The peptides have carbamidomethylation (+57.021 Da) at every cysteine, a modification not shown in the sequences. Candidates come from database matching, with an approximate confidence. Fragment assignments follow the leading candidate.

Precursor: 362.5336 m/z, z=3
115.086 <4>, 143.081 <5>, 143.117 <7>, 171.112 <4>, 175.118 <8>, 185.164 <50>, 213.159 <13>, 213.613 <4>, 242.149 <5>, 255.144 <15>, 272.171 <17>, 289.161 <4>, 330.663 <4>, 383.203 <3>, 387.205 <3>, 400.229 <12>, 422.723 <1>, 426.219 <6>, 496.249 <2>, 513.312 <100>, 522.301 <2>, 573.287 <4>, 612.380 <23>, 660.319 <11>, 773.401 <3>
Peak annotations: 115.086: AA-CO internal, 143.081: AA internal, 143.117: a2, 171.112: b2, 175.118: y1, 213.613: y4++, 242.149: b3, 289.161: y3, 330.663: y6++, 387.205: y7++, 422.723: y8++, 426.219: y4, 573.287: y5, 660.319: y6, 773.401: y7
Peptide call: VAAALSFHGGR
Est. probability: 99%
Formula: C48H76N16O13
Intensity explained: 24%
Cleavages seen: 8 of 10
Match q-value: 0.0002
Taxon: Mycolicibacterium smegmatis
Measured neutral mass: 1084.579 Da

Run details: Sample: Mycolicibacterium smegmatis. Sample details: material: cells; genotype: CarD-FLAG; treatment: anhydrotetracycline induction; dose: 1 ng/mL anhydrotetracycline; time: stationary phase (24 h); medium: Middlebrook 7H9 with 0.2% glycerol and 0.05% Tween 80; extract: anti-FLAG immunoprecipitation eluate. The enzyme used for digestion was trypsin. Acquisition details: instrument Orbitrap Fusion Lumos, fragmentation HCD.